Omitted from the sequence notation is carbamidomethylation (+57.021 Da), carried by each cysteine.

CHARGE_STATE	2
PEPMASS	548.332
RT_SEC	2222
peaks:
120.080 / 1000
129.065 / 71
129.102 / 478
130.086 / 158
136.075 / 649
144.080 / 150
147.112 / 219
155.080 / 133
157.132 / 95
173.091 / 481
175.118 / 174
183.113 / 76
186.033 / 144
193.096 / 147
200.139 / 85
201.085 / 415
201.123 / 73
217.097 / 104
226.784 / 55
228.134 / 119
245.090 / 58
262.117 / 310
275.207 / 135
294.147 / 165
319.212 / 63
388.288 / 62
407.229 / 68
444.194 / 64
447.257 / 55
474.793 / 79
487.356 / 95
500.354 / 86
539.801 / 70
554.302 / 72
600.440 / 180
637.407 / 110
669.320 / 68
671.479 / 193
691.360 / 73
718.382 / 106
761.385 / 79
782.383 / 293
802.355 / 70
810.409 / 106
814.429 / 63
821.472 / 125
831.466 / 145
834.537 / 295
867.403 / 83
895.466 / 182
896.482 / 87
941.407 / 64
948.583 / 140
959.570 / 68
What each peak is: 120.080: imm. F; 136.075: imm. Y; 129.102: y1-18; 262.117: b2; 834.537: y7; 147.112: y1; 671.479: y6; 600.440: y5; 130.086: y1-17; 948.583: y8; 275.207: y2; 487.356: y4; 474.793: y8^2+; 388.288: y3; 245.090: b2-17; 447.257: internal YAIV
Best match: FNYAIVLKK
Confidence in the match: 99%
Chemical formula: C54H86N12O12; Theoretical neutral mass: 1094.6488 Da; Explained intensity: 47%; Cleavages seen: 8 of 8; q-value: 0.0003; Source protein: RNA polymerase-associated protein CTR9 (ctr-9, Q03560); Organism: Caenorhabditis elegans; Precursor neutral mass: 1094.649 Da

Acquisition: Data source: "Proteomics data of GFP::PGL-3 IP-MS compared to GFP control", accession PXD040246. The sample derives from Caenorhabditis elegans. Recorded for this sample: material: embryos; treatment: heat stress (26 °C); extract: GFP-Trap immunoprecipitation. The protein sample was treated with trypsin for digestion. Instrument used: Orbitrap Exploris 480. Fragmentation used: HCD.